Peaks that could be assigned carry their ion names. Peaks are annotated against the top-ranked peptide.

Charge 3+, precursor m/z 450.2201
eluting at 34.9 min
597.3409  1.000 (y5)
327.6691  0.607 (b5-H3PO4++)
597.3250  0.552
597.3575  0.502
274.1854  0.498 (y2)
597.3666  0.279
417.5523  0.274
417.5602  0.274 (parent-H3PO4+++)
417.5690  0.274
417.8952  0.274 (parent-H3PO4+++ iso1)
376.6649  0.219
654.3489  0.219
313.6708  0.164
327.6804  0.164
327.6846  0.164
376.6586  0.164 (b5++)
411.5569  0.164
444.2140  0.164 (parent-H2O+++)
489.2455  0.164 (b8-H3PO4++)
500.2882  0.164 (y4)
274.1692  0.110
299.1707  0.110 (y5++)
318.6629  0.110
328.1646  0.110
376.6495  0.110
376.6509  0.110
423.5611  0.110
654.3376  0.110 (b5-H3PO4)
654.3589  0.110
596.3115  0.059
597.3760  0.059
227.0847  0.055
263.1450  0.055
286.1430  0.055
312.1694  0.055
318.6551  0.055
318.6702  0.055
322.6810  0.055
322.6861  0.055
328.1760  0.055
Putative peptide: ERERT[Phospho]PPEVR (high)
Chemical formula: C52H90N19O21P
Precursor mass error: +6.5 ppm
Backbone bonds with an ion: 3 of 9
Taxon: Chlamydomonas reinhardtii
Residues the ladder does not order: E1-T5, P7-E8, V9-R10

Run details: organism=Chlamydomonas reinhardtii. Enzyme used for proteolysis: trypsin. The spectra were recorded on TripleTOF 5600.